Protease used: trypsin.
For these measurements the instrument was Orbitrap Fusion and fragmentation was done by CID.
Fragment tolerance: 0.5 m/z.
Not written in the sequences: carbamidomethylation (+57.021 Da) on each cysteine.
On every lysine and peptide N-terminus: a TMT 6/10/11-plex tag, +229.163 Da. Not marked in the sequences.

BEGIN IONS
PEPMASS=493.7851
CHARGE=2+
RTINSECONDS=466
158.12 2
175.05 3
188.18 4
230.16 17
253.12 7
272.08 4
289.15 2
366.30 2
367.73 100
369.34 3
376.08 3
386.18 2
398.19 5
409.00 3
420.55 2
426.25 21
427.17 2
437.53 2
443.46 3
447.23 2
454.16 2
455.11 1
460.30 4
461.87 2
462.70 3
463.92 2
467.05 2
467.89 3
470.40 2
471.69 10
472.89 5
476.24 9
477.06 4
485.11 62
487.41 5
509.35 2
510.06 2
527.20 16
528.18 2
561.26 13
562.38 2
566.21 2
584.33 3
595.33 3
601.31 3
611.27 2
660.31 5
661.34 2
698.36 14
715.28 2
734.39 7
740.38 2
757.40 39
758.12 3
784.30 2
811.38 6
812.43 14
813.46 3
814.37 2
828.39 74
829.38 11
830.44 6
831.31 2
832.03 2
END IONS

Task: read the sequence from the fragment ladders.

The precursor's neutral mass is 985.556 Da, given m/z 493.7851 and charge 2+.

Reading the y ions from the C-terminus, with water plus a proton (19.018) as the start:
y1 175.05: +156.03 = R
y2 289.15: +114.10 = N
y4 460.30: +171.15 = a mass that would fit G + N
y5 561.26: +100.96 = T
y6 660.31: +99.05 = V
What is left from the last y ion to MH+: 326.25 = P with the terminal +229.16

Reading the b ions from the N-terminus, with a proton (1.007) as the start:
b2 426.25: +425.24 = a mass that would fit P + V, after taking off the terminal +229.16
b3 527.20: +100.95 = T
b4 584.33: +57.13 = G
b5 698.36: +114.03 = N
b6 812.43: +114.07 = N
The last b ion falls 156.12 short of MH+ minus water, which corresponds to R

The matched peptide is PVTGNNR, calculated mass 985.551 Da.

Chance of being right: 99%
Ions assigned: 175.05 -> y1, 289.15 -> y2, 460.30 -> y4, 561.26 -> y5, 660.31 -> y6, 426.25 -> b2, 527.20 -> b3, 584.33 -> b4, 698.36 -> b5, 812.43 -> b6, 158.12 -> y1-NH3, 386.18 -> y3-NH3, 398.19 -> a2, 485.11 -> parent-H2O++, 427.17 -> b2 13C, 528.18 -> b3 13C, 562.38 -> y5 13C, 661.34 -> y6 13C, 813.46 -> b6 13C